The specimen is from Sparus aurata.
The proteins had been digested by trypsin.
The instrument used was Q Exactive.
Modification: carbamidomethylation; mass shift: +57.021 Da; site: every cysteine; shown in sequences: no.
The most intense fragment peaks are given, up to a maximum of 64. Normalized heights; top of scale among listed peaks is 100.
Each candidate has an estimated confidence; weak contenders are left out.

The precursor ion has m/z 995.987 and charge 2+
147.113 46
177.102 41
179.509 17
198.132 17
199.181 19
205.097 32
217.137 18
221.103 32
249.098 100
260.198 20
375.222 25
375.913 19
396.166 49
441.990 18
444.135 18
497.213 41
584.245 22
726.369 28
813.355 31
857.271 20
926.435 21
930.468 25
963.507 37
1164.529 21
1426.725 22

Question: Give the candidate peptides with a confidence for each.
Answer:
* [-17.0265]-QHFTSTQLLDYALDVEK, probability 0.99

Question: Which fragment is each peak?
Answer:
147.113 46 y1
177.102 41 ?
179.509 17 ?
198.132 17 ?
199.181 19 ?
205.097 32 ?
217.137 18 ?
221.103 32 a2
249.098 100 b2
260.198 20 ?
375.222 25 y3
375.913 19 ?
396.166 49 b3
441.990 18 ?
444.135 18 ?
497.213 41 b4
584.245 22 b5
726.369 28 ?
813.355 31 b7
857.271 20 ?
926.435 21 b8
930.468 25 ?
963.507 37 ?
1164.529 21 ?
1426.725 22 ?

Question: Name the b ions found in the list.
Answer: b2, b3, b4, b5, b7 and b8.

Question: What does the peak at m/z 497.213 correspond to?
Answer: mz=497.213; ion=b4; description=the first 4 residues (QHFT), charge 1+

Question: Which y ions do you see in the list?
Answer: y1 and y3.

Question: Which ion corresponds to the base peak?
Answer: Ion b2 is the peak at m/z 249.098: the first 2 residues (QH), charge 1+.